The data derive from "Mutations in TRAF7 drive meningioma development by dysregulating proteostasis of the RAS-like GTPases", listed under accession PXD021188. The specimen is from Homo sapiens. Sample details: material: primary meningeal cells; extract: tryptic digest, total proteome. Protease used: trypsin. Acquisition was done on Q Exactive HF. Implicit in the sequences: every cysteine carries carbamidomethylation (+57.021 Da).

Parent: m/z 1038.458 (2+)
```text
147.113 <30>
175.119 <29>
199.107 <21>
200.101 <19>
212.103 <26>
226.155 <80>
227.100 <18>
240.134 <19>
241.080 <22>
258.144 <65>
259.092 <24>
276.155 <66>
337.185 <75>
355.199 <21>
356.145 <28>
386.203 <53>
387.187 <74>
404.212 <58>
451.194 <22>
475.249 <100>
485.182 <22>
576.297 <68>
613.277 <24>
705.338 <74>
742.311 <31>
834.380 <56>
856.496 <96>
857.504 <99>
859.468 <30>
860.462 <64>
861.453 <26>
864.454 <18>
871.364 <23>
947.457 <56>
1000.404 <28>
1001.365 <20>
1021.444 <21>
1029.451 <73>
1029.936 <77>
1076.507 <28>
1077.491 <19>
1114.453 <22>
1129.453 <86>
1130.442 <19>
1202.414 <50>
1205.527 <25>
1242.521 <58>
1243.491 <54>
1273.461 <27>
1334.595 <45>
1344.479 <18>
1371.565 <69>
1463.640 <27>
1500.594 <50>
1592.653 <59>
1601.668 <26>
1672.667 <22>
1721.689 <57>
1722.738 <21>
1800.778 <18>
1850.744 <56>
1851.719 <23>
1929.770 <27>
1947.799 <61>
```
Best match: KPEEEEEEELEETAQEK
Chance of being right: 0.99
Mods: none | Chemical formula: C85H134N20O40 | Monoisotopic mass: 2074.9066 Da | Backbone bonds with an ion: 16 of 16 | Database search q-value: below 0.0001 | Source protein: U3 small nucleolar RNA-interacting protein 2 (RRP9, O43818) | Species: Homo sapiens | Neutral mass: 2074.901 Da
Fragment annotation: 147.113 y1; 199.107 internal PE-CO; 200.101 internal AQ; 226.155 b2; 227.100 internal PE; 241.080 internal EE-H2O; 258.144 y2-H2O; 259.092 internal EE; 276.155 y2; 337.185 b3-H2O; 355.199 b3; 356.145 internal PEE; 386.203 y3-H2O; 387.187 y3-NH3; 404.212 y3; 475.249 y4; 485.182 internal PEEE; 576.297 y5; 613.277 b5; 705.338 y6; 742.311 b6; 834.380 y7; 871.364 b7; 947.457 y8; 1000.404 b8; 1029.451 parent-H2O²⁺; 1029.936 parent-NH3²⁺; 1076.507 y9; 1129.453 b9; 1242.521 b10; 1334.595 y11; 1371.565 b11; 1463.640 y12; 1500.594 b12; 1592.653 y13; 1601.668 b13; 1800.778 b15; 1850.744 y15; 1929.770 b16; 1947.799 y16